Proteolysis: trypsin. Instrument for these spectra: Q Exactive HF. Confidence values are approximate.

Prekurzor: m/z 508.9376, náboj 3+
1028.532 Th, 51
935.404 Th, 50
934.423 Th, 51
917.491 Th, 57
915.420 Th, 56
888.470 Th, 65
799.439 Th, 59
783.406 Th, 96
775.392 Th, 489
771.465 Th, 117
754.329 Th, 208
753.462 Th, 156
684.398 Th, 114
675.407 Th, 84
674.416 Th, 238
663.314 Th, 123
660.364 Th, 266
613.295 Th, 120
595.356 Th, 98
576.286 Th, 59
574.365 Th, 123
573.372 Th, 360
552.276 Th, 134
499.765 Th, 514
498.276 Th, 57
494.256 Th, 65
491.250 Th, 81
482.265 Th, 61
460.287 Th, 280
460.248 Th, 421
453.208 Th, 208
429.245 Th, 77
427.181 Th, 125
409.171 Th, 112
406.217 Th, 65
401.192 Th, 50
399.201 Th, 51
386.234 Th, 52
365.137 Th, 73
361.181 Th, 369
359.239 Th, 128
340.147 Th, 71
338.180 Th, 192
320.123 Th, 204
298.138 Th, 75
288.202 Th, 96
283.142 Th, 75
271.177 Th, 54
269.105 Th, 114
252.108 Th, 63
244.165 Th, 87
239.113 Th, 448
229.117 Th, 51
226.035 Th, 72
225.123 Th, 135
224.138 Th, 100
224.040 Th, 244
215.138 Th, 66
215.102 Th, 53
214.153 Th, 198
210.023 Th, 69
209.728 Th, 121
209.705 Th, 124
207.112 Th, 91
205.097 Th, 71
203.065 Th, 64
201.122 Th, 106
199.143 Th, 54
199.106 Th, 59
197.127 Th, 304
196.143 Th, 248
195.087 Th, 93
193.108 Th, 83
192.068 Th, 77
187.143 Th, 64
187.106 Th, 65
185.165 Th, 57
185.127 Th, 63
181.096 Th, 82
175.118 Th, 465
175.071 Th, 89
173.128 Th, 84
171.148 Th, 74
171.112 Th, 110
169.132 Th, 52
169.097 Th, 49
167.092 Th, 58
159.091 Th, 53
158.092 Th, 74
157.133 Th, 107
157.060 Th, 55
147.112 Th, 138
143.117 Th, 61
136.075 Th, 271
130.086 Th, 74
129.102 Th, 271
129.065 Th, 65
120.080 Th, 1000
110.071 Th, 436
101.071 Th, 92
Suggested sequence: THVDVSDPTLTALR
ID confidence: very high
Chemical formula: C65H109N19O23; Bond coverage: 11 of 13; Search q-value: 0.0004; Observed mass: 1523.791 Da; Order not shown by the fragments: T1-H2, S6-D7
Interpreted peaks:
immonium H 110.071
y1-NH3 158.092
y1 175.118
b2 239.113
y2-NH3 271.177
y2 288.202
b3 338.180
y3 359.239
y7 2+ 386.234
b4 453.208
y4 460.287
b5 552.276
y5 573.372
y6 674.416
y7-H2O 753.462
b7 754.329
y7 771.465
b9-H2O 934.423